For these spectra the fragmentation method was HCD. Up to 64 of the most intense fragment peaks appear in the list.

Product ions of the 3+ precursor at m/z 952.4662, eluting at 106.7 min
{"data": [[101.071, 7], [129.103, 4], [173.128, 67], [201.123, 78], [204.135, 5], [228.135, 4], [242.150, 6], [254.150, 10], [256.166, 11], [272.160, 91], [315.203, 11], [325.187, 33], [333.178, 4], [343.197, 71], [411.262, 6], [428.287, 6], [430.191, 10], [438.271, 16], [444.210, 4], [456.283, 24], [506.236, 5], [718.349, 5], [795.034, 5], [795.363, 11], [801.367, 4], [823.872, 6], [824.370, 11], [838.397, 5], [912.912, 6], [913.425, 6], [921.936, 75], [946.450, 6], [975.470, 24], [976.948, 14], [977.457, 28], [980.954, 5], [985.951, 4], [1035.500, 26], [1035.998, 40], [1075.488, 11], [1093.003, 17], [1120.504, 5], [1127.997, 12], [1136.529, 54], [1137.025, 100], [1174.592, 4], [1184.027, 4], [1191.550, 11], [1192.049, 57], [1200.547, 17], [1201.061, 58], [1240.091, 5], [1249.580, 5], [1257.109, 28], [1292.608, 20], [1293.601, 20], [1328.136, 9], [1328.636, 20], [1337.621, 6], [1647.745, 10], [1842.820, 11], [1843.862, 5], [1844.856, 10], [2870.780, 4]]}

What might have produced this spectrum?
SLAALQSDVQPVGHDYVEEVRNDEGK, 99%

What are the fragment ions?
Q immonium at 101.071; y1-H2O at 129.103; a2 at 173.128; b2 at 201.123; y2 at 204.135; internal VQ at 228.135; internal LQ at 242.150; b3-H2O at 254.150; internal LAA at 256.166; b3 at 272.160; a4 at 315.203; b4-H2O at 325.187; y3 at 333.178; b4 at 343.197; a5 at 428.287; y4-H2O at 430.191; b5-H2O at 438.271; internal LQSD at 444.210; b5 at 456.283; internal PVGHD at 506.236; y6 at 718.349; y13^2 at 795.363; y14^2 at 823.872; y14^2+i at 824.370; y16-NH3^2 at 913.425; y16^2 at 921.936; y8 at 946.450; y17-H2O^2 at 976.948; y17-NH3^2 at 977.457; y17^2 at 985.951; y18^2 at 1035.500; y18^2+i at 1035.998; y9 at 1075.488; y19^2 at 1093.003; y20-NH3^2 at 1127.997; y20^2 at 1136.529; y20^2+i at 1137.025; y10 at 1174.592; y21-H2O^2 at 1191.550; y21-NH3^2 at 1192.049; y21^2 at 1200.547; y22^2 at 1257.109; y23^2 at 1292.608; y24^2 at 1328.136; y24^2+i at 1328.636; y11 at 1337.621

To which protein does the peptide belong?
Zinc finger RNA-binding protein (ZFR, Q96KR1), residues 553 to 578.